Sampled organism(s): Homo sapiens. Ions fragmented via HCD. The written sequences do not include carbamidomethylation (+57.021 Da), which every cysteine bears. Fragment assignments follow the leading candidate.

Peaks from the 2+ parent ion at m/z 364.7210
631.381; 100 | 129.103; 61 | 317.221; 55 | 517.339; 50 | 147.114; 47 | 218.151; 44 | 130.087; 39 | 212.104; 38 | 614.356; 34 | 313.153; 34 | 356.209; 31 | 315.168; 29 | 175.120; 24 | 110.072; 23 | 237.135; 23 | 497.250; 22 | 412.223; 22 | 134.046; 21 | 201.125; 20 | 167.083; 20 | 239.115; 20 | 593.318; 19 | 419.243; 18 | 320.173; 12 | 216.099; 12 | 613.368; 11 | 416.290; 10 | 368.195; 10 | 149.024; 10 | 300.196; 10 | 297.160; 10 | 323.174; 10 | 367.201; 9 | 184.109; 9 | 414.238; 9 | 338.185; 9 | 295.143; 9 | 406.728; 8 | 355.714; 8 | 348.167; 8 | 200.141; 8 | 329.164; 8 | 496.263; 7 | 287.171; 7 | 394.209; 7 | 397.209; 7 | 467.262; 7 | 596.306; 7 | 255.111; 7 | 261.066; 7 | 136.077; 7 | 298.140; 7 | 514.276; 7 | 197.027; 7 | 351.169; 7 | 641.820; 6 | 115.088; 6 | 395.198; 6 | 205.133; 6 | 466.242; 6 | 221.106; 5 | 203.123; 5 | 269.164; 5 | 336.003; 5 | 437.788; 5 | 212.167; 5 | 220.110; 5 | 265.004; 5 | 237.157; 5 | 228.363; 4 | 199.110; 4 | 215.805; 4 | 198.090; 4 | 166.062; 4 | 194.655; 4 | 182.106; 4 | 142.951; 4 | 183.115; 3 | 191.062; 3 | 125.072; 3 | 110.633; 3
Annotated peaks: 147.114 y1 +K | 218.151 y2 +A | 317.221 y3 +V | 416.290 y4 +V | 517.339 y5 +T | 631.381 y6 +N | 212.104 b2 +PN | 313.153 b3 +T | 412.223 b4 +V | 129.103 y1-18 | 130.087 y1-17 | 200.141 y2-18 | 201.125 y2-17 | 300.196 y3-17 | 613.368 y6-18 | 614.356 y6-17 | 295.143 b3-18 | 394.209 b4-18 | 395.198 b4-17 | 184.109 a2 | 355.714 precursor-18^2 | 356.209 precursor-17^2 | 198.090 NT-18 internal | 216.099 NT internal | 297.160 NTV-18 internal | 315.168 NTV internal | 414.238 NTVV internal
Candidates: {"PNTVVAK": "99%"}
PTMs: none; Intensity explained: 61%; Protein's organism: Homo sapiens